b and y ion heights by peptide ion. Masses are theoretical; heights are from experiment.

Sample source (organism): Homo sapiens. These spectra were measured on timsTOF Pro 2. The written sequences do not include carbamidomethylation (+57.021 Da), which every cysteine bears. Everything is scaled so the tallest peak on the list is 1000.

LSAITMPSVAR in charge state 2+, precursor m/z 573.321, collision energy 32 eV
272.160: 333 <b3>
529.309: 602 <y5>
660.350: 449 <y6>
761.397: 1000 <y7>
874.482: 130 <y8>
945.519: 217 <y9>

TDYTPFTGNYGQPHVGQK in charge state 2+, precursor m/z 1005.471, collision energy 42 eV
380.145: 943 <b3>
481.193: 554 <b4>
665.373: 663 <y6>
793.432: 417 <y7>
850.453: 1000 <y8>
1013.516: 708 <y9>
1184.581: 594 <y11>

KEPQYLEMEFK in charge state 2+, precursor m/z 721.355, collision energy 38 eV
258.145: 776 <b2>
294.181: 612 <y2>
483.256: 940 <b4>
554.264: 606 <y4>
683.307: 787 <y5>
759.404: 765 <b6>
796.391: 377 <y6>
888.446: 667 <b7>
959.454: 1000 <y7>
1019.487: 584 <b8>
1087.513: 503 <y8>
1148.529: 295 <b9>
1184.566: 754 <y9>
1295.598: 683 <b10>